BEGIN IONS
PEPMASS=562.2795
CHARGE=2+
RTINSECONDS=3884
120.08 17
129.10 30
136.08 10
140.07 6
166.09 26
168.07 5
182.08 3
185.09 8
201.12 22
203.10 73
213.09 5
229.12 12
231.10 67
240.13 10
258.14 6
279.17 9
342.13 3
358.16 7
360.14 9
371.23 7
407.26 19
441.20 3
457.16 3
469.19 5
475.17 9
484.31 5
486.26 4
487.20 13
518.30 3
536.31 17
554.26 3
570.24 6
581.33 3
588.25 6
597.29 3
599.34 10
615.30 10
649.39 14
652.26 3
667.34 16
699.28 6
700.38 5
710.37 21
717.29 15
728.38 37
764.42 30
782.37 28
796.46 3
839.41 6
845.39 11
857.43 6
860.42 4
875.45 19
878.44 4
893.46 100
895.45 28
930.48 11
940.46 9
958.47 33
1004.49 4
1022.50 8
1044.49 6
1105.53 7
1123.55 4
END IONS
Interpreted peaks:
y1+ +F: 166.09
y2+ +L: 279.17
y3+ +K: 407.26
y4+ +E: 536.31
y5+ +L: 649.39
y6+ +D: 764.42
y7+ +E: 893.46
y8+ +E: 1022.50
b2+ +TE: 231.10
b3+ +E: 360.14
b4+ +D: 475.17
b5+ +L: 588.25
b6+ +E: 717.29
b7+ +K: 845.39
b8+ +L: 958.47
y4-H2O+: 518.30
y7-H2O+: 875.45
y8-H2O+: 1004.49
b2-H2O+: 213.09
b3-H2O+: 342.13
b4-H2O+: 457.16
b5-H2O+: 570.24
b6-H2O+: 699.28
b8-H2O+: 940.46
a2+: 203.10
a8+: 930.48
p+: 1123.55
internal DL-CO: 201.12
internal DL: 229.12
internal EK-H2O: 240.13
internal EK: 258.14
internal EDL: 358.16
internal LEK: 371.23
internal LEKL: 484.31
internal DLEK: 486.26
internal EEDL: 487.20
F immonium: 120.08
Peptide: TEEDLEKLF
Probability: 99%
Modifications: none
Formula: C50H78N10O19
Error: -0.0 ppm
Intensity explained: 69%
Bonds covered: 8 of 8
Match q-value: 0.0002
Protein match: Probable RNA-binding protein 19 (RBM19, Q9Y4C8)
Location: 414-422
Order not fixed by the main ion series: none

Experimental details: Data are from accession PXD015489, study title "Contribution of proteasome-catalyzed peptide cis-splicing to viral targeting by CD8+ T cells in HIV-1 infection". The analysed material came from Homo sapiens. Recorded for this sample: strain: C8166; material: T cell line cells; treatment: uninfected; extract: HLA class I-bound peptides (W6/32 immunoprecipitation). The samples were not digested with a protease. Run on Orbitrap Fusion Lumos.